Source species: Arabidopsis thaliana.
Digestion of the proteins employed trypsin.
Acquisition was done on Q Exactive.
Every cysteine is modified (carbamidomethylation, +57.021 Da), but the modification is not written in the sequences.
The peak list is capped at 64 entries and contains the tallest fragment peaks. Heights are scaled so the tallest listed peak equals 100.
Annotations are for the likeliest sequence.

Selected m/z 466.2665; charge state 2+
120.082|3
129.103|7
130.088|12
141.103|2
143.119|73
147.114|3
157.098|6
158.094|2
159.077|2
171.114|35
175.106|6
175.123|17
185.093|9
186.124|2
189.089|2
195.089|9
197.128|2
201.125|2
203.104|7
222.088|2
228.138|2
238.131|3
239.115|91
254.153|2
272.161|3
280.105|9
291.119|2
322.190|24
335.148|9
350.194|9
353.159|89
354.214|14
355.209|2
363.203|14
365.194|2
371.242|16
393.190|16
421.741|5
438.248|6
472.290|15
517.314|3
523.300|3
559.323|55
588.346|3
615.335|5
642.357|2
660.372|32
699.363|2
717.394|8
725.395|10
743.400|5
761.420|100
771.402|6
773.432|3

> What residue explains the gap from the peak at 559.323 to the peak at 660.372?
Between the peaks lies a gap of 101.049, matching threonine (T), for which the residue mass is 101.048.

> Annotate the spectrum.
761.420: y7, 143.119: a2, 559.323: y5, 171.114: b2, 660.372: y6, 371.242: y3, 472.290: y4, 354.214: y3-NH3, 185.093: TT-H2O internal, 203.104: TT internal, 421.741: y8-H2O²⁺, 272.161: b3, 201.125: VT internal, 189.089: TS internal, 254.153: b3-H2O, 158.094: y1-NH3, 642.357: y6-H2O, 197.128: PV internal, 228.138: y4-NH3²⁺

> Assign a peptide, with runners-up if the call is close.
AVTTSTPVR - 99%

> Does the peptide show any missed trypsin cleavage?
Missed sites: 0.